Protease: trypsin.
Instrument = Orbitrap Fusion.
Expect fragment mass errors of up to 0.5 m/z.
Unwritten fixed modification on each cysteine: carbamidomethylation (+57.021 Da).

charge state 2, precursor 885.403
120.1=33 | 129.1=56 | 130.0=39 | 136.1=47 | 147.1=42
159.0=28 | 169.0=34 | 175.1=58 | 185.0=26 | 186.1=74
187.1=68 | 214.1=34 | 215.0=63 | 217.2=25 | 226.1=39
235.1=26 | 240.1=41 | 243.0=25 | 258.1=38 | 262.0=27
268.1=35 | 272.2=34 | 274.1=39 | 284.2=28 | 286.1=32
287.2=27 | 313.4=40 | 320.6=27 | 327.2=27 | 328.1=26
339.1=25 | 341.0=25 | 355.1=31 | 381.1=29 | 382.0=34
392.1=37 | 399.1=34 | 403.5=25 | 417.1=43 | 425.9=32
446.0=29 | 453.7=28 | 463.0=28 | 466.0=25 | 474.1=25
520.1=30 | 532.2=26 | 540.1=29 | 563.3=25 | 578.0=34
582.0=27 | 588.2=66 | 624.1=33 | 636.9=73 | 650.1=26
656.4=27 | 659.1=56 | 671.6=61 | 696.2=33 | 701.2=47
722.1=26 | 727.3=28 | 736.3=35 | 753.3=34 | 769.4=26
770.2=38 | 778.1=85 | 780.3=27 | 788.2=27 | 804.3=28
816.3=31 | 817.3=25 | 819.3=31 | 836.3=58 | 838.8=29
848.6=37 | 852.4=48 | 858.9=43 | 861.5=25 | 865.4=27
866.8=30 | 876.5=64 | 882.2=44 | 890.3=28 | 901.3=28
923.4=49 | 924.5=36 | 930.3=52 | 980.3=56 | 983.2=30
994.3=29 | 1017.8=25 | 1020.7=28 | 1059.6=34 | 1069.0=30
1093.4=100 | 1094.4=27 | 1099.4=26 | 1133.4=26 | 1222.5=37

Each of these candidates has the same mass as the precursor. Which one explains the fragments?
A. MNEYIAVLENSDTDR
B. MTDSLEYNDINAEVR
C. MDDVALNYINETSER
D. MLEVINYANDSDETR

MTDSLEYNDINAEVR (B).

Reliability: very strong, 99%
What each peak is:
136.1 → immonium Y
175.1 → y1
274.1 → y2
474.1 → y4
588.2 → y5
701.2 → y6
769.4 → y13^2+
816.3 → y7
876.5 → parent-H2O^2+
930.3 → y8
1093.4 → y9
1094.4 → y9 iso1
1222.5 → y10